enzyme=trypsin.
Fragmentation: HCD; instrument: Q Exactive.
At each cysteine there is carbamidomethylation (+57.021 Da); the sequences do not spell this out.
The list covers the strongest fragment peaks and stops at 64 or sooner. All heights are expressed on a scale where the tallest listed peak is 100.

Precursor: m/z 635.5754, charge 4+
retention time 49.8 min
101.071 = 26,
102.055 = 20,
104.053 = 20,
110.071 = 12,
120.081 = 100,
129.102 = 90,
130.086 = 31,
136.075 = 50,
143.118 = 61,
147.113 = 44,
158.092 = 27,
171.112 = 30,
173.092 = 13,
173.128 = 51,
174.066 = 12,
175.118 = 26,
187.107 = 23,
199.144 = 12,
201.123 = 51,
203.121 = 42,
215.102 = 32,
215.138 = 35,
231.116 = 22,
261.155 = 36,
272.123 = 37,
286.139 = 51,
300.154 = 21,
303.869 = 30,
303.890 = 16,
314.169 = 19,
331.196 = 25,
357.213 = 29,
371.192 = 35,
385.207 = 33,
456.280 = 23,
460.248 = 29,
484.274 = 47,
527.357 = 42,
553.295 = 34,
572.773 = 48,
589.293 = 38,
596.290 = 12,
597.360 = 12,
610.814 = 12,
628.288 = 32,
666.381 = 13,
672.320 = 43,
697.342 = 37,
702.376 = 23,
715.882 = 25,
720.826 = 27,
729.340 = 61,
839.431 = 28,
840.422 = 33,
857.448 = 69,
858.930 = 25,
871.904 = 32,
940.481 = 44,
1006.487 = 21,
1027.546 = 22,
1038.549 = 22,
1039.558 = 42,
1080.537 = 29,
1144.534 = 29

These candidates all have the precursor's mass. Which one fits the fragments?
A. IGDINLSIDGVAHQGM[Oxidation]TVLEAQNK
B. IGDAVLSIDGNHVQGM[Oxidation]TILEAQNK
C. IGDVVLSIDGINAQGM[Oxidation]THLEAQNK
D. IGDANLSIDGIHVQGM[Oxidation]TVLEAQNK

Final answer: C, IGDVVLSIDGINAQGM[Oxidation]THLEAQNK. Counting the matched b and y ions gives 7 for A, 7 for B, 18 for C and 7 for D.

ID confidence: very high
Fragment assignments: {"immonium Q": 101.071, "immonium E": 102.055, "immonium M": 104.053, "immonium H": 110.071, "y1-H2O": 129.102, "y1-NH3": 130.086, "a2": 143.118, "y1": 147.113, "b2": 171.112, "y2": 261.155, "int. GDV": 272.123, "b3": 286.139, "y8+++": 314.169, "a4": 357.213, "int. GDVV": 371.192, "b4": 385.207, "a5": 456.280, "y4": 460.248, "b5": 484.274, "y10++": 572.773, "y5": 589.293, "b6": 597.360, "y11-NH3++": 628.288, "b7-H2O": 666.381, "y12++": 672.320, "y13-CH4SO++": 697.342, "y6": 702.376, "y13-NH3++": 720.826, "y13++": 729.340, "y7": 839.431, "y16++": 871.904, "y8": 940.481, "y10-CH4SO": 1080.537, "y10": 1144.534}